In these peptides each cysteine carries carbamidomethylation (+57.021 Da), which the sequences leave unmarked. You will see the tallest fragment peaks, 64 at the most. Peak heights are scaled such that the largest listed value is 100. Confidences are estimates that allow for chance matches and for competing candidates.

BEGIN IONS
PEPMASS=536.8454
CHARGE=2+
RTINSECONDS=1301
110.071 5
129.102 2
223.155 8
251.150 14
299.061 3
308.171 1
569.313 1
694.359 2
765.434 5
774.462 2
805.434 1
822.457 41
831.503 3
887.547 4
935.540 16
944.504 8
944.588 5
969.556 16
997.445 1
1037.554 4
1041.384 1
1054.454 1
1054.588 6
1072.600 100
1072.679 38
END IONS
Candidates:
- KLLKASREK: very likely
Modifications: none
Formula: C47H89N15O13
Calculated monoisotopic mass: 1071.6764 Da
Precursor mass error: -0.2 ppm
Explained intensity: 16%
Protein: Constitutive coactivator of PPAR-gamma-like protein 1 (FAM120A, Q9NZB2)
Protein's organism: Homo sapiens
Marked peaks: 831.503 y(7), 944.588 y(8), 129.102 y(1)-H2O, 1072.679 precursor
Probably co-isolated: HLGPVHREK, 2+, precursor 536.80. Ions: 251.150 b(2), 308.171 b(3), 569.313 y(4), 765.434 y(6), 822.457 y(7), 935.540 y(8)

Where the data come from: The biological material was derived from Homo sapiens. Recorded for this sample: strain: Jurkat; material: cells; health: T-cell acute lymphoblastic leukemia; treatment: lysis with sodium deoxycholate; dose: 0.25% (w/v); extract: HLA class I immunoprecipitation (W6/32); fraction: pooled even fractions. Peptides analyzed as is, no protease digest. Tandem mass spectra were obtained on Orbitrap Fusion Lumos.